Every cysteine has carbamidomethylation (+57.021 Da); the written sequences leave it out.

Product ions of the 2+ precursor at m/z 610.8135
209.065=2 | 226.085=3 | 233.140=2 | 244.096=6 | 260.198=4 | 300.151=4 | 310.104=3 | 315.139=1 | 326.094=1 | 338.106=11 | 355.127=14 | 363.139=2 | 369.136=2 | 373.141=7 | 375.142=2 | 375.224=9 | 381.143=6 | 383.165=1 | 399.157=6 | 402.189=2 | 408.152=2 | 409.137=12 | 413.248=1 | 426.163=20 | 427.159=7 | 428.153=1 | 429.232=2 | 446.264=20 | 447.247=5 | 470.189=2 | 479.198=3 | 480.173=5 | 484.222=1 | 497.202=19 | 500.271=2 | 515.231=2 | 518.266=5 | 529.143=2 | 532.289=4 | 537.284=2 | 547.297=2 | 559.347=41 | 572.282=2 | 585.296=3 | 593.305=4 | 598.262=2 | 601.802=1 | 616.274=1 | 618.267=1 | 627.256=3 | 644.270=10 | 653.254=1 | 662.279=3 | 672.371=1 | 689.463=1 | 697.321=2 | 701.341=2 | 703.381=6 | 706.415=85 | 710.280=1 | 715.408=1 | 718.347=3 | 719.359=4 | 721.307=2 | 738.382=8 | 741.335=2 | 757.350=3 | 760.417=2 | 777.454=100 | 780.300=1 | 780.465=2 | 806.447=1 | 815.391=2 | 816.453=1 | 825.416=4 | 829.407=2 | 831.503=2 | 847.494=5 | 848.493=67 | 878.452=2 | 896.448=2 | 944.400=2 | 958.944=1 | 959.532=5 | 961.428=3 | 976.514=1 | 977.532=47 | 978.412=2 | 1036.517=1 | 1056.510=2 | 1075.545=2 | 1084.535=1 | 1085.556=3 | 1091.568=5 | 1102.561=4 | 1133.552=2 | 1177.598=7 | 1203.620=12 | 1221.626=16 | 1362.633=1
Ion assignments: y(2) +IK at 260.198, y(3) +D at 375.224, y(4) +A at 446.264, y(5) +I at 559.347, y(6) +F at 706.415, y(7) +A at 777.454, y(8) +A at 848.493, y(9) +E at 977.532, y(10) +N at 1091.568, b(2) +EN at 244.096, b(3) +E at 373.141, b(6) +AAF at 662.279, b(9) +IAD at 961.428, y(4)-NH3 at 429.232, y(7)-NH3 at 760.417, y(9)-H2O at 959.532, y(10)-H2O 2+ at 537.284, b(2)-H2O at 226.085, b(3)-H2O at 355.127, b(4)-H2O at 426.163, b(5)-H2O at 497.202, b(6)-H2O at 644.270, b(7)-H2O at 757.350, b(9)-NH3 at 944.400, b(10)-H2O at 1056.510, precursor-H2O 2+ at 601.802
Plausible peptides:
  ENEAAFIADIK (confident, 99%)
Elemental formula: C54H85N13O19 | Explained intensity: 68% | Bonds covered: 9 of 10 | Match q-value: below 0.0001 | Taxon: Phytophthora nicotianae | Residues whose order the peaks leave open: I10-K11

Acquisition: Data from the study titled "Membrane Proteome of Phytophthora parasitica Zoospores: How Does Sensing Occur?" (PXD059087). The sample material stems from Phytophthora nicotianae. Sample conditions: material: zoospore flagella membrane fraction; time: zoospore stage; medium: V8 liquid medium, then 2% water agar for 7 days, zoospores released in water; extract: membrane-enriched (Mem-PER), SDS-PAGE gel band in-gel tryptic digest. The enzyme used for digestion was trypsin. Measurements were performed with timsTOF Pro as the instrument.